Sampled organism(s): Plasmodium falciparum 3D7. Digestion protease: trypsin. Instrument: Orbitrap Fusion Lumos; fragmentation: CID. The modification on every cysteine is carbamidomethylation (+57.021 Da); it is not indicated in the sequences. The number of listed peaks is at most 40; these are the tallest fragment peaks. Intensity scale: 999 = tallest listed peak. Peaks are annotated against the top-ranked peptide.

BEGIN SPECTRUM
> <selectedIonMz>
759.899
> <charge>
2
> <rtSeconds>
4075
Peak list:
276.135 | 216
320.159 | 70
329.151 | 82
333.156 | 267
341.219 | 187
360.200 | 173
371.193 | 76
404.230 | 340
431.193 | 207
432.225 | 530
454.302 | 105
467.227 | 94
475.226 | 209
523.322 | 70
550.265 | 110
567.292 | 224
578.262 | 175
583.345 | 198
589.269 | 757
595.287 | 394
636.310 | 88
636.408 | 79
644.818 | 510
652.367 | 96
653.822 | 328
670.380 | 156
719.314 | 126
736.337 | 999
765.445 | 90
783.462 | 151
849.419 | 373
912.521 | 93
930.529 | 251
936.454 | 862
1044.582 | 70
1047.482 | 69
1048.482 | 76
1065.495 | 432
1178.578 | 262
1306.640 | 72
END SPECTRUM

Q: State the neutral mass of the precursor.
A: Taking the proton mass 1.00728 off the m/z and then multiplying by 2 gives 1517.783 Da.

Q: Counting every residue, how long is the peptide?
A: Number of residues: 13.

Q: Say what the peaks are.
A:
mz,ion
736.337,y6
936.454,y8
589.269,y5
644.818,y11-H2O^2
1065.495,y9
849.419,y7
653.822,y11^2
1178.578,y10
930.529,b8
475.226,y4
583.345,b5
341.219,b3
360.200,y3
670.380,b6
783.462,b7
719.314,y6-NH3
454.302,b4
652.367,b6-H2O
912.521,b8-H2O
765.445,b7-H2O
371.193,int. QLE
1048.482,y9-H2O 13C
1306.640,y11
1044.582,b9
1047.482,y9-H2O

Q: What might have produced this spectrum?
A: VIQLESLFNDNAR
Confidence in the match: confident